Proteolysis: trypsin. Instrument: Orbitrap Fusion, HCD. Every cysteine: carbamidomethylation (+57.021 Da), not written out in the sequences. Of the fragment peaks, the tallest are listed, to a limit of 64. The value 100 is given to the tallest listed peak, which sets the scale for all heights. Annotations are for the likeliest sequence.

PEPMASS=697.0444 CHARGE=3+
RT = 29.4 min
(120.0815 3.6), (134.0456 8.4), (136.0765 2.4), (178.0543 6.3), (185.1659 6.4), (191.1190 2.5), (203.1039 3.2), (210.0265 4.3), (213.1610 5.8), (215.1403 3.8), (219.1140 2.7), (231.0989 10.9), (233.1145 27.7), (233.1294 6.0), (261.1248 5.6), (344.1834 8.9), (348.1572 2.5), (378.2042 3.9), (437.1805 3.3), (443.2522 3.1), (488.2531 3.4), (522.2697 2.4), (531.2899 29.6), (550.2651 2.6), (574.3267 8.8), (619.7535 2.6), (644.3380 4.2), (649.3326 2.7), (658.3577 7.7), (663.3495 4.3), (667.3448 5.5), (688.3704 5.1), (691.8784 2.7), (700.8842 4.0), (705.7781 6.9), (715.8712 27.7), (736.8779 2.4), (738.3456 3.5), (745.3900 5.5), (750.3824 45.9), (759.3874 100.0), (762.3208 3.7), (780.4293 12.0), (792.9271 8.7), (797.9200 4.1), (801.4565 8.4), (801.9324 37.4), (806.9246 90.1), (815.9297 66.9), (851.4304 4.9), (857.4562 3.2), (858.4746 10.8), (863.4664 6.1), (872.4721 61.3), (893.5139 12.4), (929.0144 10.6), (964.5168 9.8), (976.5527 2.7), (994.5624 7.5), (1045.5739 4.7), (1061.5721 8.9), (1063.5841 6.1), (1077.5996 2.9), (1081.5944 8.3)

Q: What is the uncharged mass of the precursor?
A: From (m/z − 1.00728) × 3 we get 2088.111 Da.

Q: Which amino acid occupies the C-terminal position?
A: That is aspartate (D).

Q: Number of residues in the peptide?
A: 19 residues.

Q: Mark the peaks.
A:
134.0456,y(1)
185.1659,int. IV-CO
203.1039,a(2)
213.1610,int. IV
215.1403,int. IT
231.0989,b(2)
233.1145,y(2)
344.1834,b(3)
437.1805,int. SPHD
443.2522,b(4)
550.2651,int. PHDSI
649.3326,b(6)-H2O
658.3577,b(12) 2+
663.3495,int. PHDSII
667.3448,b(6)
715.8712,b(13) 2+
750.3824,b(14)-H2O 2+
759.3874,b(14) 2+
780.4293,b(7)
806.9246,b(15)-H2O 2+
815.9297,b(15) 2+
863.4664,b(16)-H2O 2+
872.4721,b(16) 2+
893.5139,b(8)
929.0144,b(17) 2+
976.5527,b(9)-H2O
994.5624,b(9)
1063.5841,b(10)-H2O
1081.5944,b(10)

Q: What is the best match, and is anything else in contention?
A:
1. TEIVSHLITSPHDSIILVD (confidence 99%)

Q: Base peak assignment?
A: That peak, m/z 759.3874, is b(14) 2+: the first 14 residues (TEIVSHLITSPHDS), charge 2+.

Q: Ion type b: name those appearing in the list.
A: b2, b3, b4, b6, b7, b8, b9, b10, b12, b13, b14, b15, b16 and b17.